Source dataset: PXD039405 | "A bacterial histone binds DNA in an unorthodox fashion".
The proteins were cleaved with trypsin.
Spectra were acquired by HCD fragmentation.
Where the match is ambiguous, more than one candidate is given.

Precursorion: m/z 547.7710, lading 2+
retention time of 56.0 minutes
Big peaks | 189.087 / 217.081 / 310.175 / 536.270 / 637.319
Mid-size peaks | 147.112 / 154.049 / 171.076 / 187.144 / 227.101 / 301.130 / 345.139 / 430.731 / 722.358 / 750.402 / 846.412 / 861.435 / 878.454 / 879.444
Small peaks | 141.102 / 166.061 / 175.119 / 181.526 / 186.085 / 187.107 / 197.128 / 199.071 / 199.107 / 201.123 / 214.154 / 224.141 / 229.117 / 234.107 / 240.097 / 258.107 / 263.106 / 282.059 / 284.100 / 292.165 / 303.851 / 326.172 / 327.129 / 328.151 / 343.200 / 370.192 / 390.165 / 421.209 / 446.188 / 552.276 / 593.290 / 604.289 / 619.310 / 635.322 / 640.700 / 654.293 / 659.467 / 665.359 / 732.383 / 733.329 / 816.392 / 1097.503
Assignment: SEQLTPEYK
Assignment confidence: 99%
Modified residues: none | Elemental formula: C48H75N11O18 | Calculated monoisotopic mass: 1093.5292 Da | Matched intensity: 71% | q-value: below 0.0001 | Organism: Bdellovibrio bacteriovorus
Ion assignments: y(4) 536.270; a(2) 189.087; y(2) 310.175; y(5) 637.319; b(2) 217.081; y(7)-NH3 861.435; y(7) 878.454; y(6) 750.402; b(3) 345.139; internal PE 227.101; y(7)-H2O^2 430.731; y(1) 147.112; internal TP 199.107; internal PEY 390.165; y(5)-H2O 619.310; internal EQ-H2O 240.097; y(6)-H2O 732.383; y(2)-H2O 292.165; internal EQ 258.107; internal TPE 328.151; y(3)-H2O 421.209; b(3)-H2O 327.129; b(2)-H2O 199.071